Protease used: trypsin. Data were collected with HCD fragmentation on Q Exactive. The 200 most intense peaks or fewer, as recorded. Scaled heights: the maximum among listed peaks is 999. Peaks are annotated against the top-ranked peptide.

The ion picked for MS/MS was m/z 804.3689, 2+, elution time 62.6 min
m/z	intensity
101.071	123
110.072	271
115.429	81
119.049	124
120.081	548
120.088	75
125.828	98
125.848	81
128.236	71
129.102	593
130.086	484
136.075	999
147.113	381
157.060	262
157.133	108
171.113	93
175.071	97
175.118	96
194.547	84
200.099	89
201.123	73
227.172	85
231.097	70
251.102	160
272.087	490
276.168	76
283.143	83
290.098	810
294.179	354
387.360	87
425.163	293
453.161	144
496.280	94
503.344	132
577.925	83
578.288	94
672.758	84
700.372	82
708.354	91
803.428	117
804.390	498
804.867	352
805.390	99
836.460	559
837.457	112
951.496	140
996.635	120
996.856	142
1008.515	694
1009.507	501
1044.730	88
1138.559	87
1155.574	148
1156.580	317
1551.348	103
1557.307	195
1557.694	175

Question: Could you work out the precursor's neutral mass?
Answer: Taking the proton mass 1.00728 off the m/z and then multiplying by 2 gives 1606.723 Da.

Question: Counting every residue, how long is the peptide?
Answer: Length: 14 residues.

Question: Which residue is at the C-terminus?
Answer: That is lysine (K).

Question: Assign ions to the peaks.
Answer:
y1: 147.113
y2: 294.179
y7: 836.460
y8: 951.496
y9: 1008.515
y10: 1155.574
y10^2+: 578.288
b2: 175.071
b3: 290.098
b4: 453.161
y1-H2O: 129.102
y1-NH3: 130.086
y2-H2O: 276.168
y10-NH3: 1138.559
b2-H2O: 157.060
b3-H2O: 272.087
a4: 425.163
VT internal: 201.123
TE internal: 231.097
imm(F): 120.081
imm(Y): 136.075
y7 iso1: 837.457

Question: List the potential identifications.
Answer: SSDYFGN(+0.98)GRVTEFK
Match confidence: very high

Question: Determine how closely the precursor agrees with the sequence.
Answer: The calculated value is m/z 804.3705, and the resulting error is -1.9 ppm.

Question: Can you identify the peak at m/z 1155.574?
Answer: The signal at m/z 1155.574 corresponds to y10, namely the last 10 residues (FGNGRVTEFK), charge 1+.

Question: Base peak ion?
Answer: The identity of the m/z 136.075 peak is imm(Y): the immonium ion of tyrosine.

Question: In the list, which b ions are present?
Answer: b2, b3 and b4.